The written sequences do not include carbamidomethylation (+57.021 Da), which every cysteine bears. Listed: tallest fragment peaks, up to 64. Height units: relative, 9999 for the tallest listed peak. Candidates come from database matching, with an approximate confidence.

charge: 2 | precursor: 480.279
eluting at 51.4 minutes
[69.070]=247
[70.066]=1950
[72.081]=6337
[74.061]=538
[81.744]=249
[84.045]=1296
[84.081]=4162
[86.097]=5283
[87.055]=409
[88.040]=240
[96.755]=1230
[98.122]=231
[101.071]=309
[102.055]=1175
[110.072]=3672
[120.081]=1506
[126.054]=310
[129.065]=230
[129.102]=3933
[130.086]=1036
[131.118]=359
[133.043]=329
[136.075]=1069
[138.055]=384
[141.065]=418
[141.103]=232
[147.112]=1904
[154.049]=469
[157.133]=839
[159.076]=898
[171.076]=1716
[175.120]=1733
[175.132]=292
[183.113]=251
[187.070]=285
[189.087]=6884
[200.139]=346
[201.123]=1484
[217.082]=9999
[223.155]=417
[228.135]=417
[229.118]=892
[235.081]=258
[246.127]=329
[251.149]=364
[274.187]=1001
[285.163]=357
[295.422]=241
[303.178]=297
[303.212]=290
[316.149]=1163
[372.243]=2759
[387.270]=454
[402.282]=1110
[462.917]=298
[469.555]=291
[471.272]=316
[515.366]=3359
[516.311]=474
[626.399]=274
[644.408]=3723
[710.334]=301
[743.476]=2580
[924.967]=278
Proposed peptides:
  SEVELVRK, probability 99%
Modifications: none | Molecular formula: C41H74N12O14 | Theoretical neutral mass: 958.5447 Da | Cleavages seen: 6 of 7 | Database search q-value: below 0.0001 | Order not fixed by the main ion series: S1-E2
Annotation:
| m/z | ion |
|---|---|
| 147.112 | y1+ |
| 303.212 | y2+ |
| 402.282 | y3+ |
| 515.366 | y4+ |
| 644.408 | y5+ |
| 743.476 | y6+ |
| 372.243 | y6++ |
| 217.082 | b2+ |
| 316.149 | b3+ |
| 129.102 | y1-H2O+ |
| 130.086 | y1-NH3+ |
| 626.399 | y5-H2O+ |
| 189.087 | a2+ |
| 471.272 | precursor-H2O++ |
| 201.123 | internal-EV-CO |
| 229.118 | internal-EV |
| 72.081 | imm(V) |
| 84.045 | imm(E-H2O) |
| 84.081 | imm(K-NH3) |
| 86.097 | imm(L/I) |
| 102.055 | imm(E) |

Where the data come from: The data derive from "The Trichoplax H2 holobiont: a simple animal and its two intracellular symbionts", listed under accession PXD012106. This one is from Trichoplax sp. H2. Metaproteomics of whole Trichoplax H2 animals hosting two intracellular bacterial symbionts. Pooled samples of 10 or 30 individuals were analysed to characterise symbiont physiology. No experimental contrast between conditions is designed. The sample: material: whole animals. The protease used was trypsin. Instrument used: Q Exactive. Fragmentation used: HCD.